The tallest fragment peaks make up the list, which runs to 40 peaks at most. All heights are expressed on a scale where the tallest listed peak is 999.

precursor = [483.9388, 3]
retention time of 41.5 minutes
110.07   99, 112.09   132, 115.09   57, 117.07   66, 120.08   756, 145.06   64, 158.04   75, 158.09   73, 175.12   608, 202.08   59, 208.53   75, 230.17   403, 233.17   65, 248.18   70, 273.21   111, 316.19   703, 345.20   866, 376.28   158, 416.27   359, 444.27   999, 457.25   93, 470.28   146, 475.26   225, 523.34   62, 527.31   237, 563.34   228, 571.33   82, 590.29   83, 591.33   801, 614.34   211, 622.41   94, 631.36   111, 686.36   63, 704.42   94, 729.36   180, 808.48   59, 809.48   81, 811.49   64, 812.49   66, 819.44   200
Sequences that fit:
#1 [+229.1629]-DVFIDSGGVRR, probability 0.99
Formula: C60[13C]4H105N18[15N]O19
Calculated monoisotopic mass: 1448.7939 Da
Mass error: +0.5 ppm
Cleavages seen: 6 of 10
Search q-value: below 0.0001
Protein: Queuosine 5'-phosphate N-glycosylase/hydrolase (QNG1, Q5T6V5)
Location: 20-30
Taxon: Homo sapiens
Residues whose order the peaks leave open: S6-R10
Annotated peaks:
immonium R-NH3: 112.09
internal-SG-CO: 117.07
immonium F: 120.08
internal-SG: 145.06
y1-NH3+: 158.09
y1+: 175.12
internal-SGG: 202.08
tag ion: 230.17
y6++: 316.19
b1+: 345.20
a2+: 416.27
b2+: 444.27
y4-NH3+: 470.28
y5-NH3+: 527.31
a3+: 563.34
b3+: 591.33
y6-NH3+: 614.34
y6+: 631.36
b4+: 704.42
y7-NH3+: 729.36
b5+: 819.44

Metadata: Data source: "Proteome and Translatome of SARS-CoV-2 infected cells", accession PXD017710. Organism: Homo sapiens. The sample: run type: fraction series; material: cells; fraction: 4. Protease for the digest: trypsin. Fragmentation by HCD; spectra measured on Q Exactive HF.